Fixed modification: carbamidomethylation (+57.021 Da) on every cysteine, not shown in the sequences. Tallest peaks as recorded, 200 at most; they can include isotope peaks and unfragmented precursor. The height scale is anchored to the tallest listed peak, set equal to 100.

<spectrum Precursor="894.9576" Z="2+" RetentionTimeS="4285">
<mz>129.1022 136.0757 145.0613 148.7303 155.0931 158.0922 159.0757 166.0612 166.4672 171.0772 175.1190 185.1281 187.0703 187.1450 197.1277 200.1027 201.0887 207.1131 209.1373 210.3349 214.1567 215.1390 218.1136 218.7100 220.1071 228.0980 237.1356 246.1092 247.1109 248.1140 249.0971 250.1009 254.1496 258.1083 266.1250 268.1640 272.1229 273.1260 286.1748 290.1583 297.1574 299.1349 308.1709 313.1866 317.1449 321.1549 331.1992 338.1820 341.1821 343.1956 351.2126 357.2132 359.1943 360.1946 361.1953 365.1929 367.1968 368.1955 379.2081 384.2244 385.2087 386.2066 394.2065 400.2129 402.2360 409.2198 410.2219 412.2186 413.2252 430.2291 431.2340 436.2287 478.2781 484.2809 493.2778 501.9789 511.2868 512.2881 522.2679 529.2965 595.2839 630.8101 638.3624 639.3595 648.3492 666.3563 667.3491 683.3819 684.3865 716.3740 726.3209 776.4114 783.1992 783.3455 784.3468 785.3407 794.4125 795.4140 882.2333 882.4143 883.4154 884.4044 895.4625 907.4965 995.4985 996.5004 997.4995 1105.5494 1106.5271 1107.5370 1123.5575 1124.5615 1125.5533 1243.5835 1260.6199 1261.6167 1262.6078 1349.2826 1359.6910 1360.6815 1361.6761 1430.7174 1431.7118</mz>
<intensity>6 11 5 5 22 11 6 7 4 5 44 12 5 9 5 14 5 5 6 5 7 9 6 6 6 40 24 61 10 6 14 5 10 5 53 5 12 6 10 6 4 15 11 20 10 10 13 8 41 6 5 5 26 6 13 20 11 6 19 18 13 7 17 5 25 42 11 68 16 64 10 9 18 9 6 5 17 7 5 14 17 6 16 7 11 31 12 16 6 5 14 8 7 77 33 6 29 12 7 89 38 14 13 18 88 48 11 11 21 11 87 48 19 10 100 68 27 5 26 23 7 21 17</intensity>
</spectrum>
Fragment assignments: 136.0757 -> Y immonium, 145.0613 -> b2, 158.0922 -> y1-NH3, 159.0757 -> int(GT), 175.1190 -> y1, 185.1281 -> int(LA), 187.0703 -> int(GE), 187.1450 -> int(TL-CO), 197.1277 -> int(TL-H2O), 201.0887 -> int(EA), 215.1390 -> int(TL), 218.1136 -> a3, 228.0980 -> b3-H2O, 237.1356 -> int(VH), 246.1092 -> b3, 247.1109 -> b3 iso1, 258.1083 -> int(GEA), 266.1250 -> int(HQ), 268.1640 -> int(TLA-H2O), 286.1748 -> int(TLA), 308.1709 -> int(AVH), 321.1549 -> y2-NH3, 331.1992 -> a4, 338.1820 -> y2, 341.1821 -> b4-H2O, 343.1956 -> int(GTLA), 359.1943 -> b4, 360.1946 -> b4 iso1, 365.1929 -> int(VHQ), 379.2081 -> int(HQI), 402.2360 -> a5, 409.2198 -> y3, 410.2219 -> y3 iso1, 412.2186 -> b5-H2O, 413.2252 -> b5-H2O iso1, 430.2291 -> b5, 431.2340 -> b5 iso1, 436.2287 -> int(AVHQ), 478.2781 -> int(VHQI), 511.2868 -> b6-H2O, 512.2881 -> b6-H2O iso1, 529.2965 -> b6, 595.2839 -> y5, 630.8101 -> y11(2+), 638.3624 -> a7, 648.3492 -> b7-H2O, 666.3563 -> b7, 726.3209 -> y6, 776.4114 -> b8-H2O, 783.3455 -> y7, 784.3468 -> y7 iso1, 794.4125 -> b8, 795.4140 -> b8 iso1, 882.4143 -> y8, 883.4154 -> y8 iso1, 907.4965 -> b9, 995.4985 -> y9, 996.5004 -> y9 iso1, 997.4995 -> y9 iso2, 1105.5494 -> y10-H2O, 1106.5271 -> y10-NH3, 1107.5370 -> y10-NH3 iso1, 1123.5575 -> y10, 1124.5615 -> y10 iso1, 1243.5835 -> y11-NH3, 1260.6199 -> y11, 1261.6167 -> y11 iso1, 1359.6910 -> y12, 1430.7174 -> y13, 1431.7118 -> y13 iso1
Candidates, best first: {"SGTLAVHQIVGMGEAYR": "secure"}
Mods: none; Bond coverage: 14 of 16; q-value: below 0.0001; From protein: Cysteine desulfurase IscS (iscS, B4EZU8); Taxon: Proteus mirabilis; Observed mass: 1787.901 Da; Residues the ladder does not order: S1-G2, G13-E14

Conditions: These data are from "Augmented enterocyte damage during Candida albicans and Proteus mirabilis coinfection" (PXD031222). The study's record names Candida albicans and Proteus mirabilis HI4320. Recorded for this sample: strain: HI4320; medium: KBM cell culture medium; treatment: none (unconditioned medium); time: 5 h. Proteolysis: trypsin. Measured on Q Exactive HF.